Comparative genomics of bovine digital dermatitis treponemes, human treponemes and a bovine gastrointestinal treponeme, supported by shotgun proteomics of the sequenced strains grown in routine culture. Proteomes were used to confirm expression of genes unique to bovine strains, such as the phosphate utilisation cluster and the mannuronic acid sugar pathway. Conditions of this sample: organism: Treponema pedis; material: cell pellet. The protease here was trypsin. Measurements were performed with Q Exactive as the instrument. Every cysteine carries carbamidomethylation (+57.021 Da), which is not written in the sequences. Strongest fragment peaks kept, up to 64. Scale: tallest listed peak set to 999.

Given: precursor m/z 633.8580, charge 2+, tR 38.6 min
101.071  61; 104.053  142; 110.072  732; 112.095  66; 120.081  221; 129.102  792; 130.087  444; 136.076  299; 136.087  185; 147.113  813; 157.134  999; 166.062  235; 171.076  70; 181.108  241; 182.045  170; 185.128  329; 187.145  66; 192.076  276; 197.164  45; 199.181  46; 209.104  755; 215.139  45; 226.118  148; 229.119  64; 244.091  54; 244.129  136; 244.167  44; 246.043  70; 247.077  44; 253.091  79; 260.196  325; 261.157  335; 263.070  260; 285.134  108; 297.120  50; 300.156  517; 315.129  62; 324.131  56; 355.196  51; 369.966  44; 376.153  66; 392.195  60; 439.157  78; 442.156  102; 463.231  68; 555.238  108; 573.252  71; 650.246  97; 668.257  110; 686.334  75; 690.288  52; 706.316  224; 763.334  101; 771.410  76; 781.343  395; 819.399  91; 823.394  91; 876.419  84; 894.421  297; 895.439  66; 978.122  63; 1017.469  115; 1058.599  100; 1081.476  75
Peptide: AHDDQTLLIIK (confidence 99%)
Mods: none
Elemental formula: C56H95N15O18
Calculated mass: 1265.6980 Da
Mass error: +2.8 ppm
Bonds covered: 8 of 10
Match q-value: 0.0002
Order not shown by the fragments: A1-H2, Q5-T6
Explained peaks:
* 147.113 = y1
* 129.102 = y1-18
* 209.104 = b2
* 110.072 = Imm-H
* 130.087 = y1-17
* 781.343 = b7
* 260.196 = y2
* 894.421 = b8
* 181.108 = a2
* 668.257 = b6
* 763.334 = b7-18
* 1058.599 = y9
* 650.246 = b6-18
* 876.419 = b8-18
* 439.157 = b4
* 101.071 = Imm-Q
* 324.131 = b3